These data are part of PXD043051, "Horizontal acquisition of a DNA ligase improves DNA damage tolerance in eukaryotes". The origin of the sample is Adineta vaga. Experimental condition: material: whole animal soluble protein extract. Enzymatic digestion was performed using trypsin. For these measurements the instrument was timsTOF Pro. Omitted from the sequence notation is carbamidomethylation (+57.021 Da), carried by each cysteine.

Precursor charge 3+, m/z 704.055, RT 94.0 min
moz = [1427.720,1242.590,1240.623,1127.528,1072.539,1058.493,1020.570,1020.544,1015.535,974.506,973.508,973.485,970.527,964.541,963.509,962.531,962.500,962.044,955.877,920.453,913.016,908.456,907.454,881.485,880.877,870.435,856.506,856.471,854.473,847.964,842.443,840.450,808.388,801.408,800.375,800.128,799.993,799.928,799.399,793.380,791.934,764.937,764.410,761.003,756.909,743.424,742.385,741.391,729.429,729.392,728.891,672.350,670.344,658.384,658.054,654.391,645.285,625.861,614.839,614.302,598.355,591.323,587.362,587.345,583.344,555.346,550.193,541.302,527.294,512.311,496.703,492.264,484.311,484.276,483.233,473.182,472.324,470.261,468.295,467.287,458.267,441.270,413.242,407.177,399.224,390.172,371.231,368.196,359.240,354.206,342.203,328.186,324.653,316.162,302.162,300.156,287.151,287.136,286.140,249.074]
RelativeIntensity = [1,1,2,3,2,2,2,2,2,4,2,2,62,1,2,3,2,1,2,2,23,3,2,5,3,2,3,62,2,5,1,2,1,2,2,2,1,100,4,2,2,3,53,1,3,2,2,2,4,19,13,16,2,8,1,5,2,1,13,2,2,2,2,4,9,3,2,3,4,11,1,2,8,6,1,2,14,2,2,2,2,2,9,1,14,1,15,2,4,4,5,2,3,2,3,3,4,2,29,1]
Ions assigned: 359.240 -> y3, 472.324 -> y4, 658.384 -> y6, 729.429 -> y7, 614.839 -> y11²⁺, 672.350 -> y12²⁺, 728.891 -> y13²⁺, 764.410 -> y14²⁺, 799.928 -> y15²⁺, 856.471 -> y16²⁺, 913.016 -> y17²⁺, 970.527 -> y18²⁺, 286.140 -> b3, 399.224 -> b4, 512.311 -> b5, 583.344 -> b6, 840.450 -> y8-H2O, 847.964 -> y16-NH3²⁺, 371.231 -> a4, 484.311 -> a5, 555.346 -> a6, 300.156 -> int. AID, 328.186 -> int. VDL, 342.203 -> int. DLL, 413.242 -> int. DLLA, 441.270 -> int. VDLL, 729.392 -> y13²⁺ iso1
What it could be:
* AVDLLAAIDRVDEAADLAIR (99%)
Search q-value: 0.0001; Precursor neutral mass: 2109.143 Da; Residues whose order the peaks leave open: A1-V2, R10-E13, A15-D16, A18-R20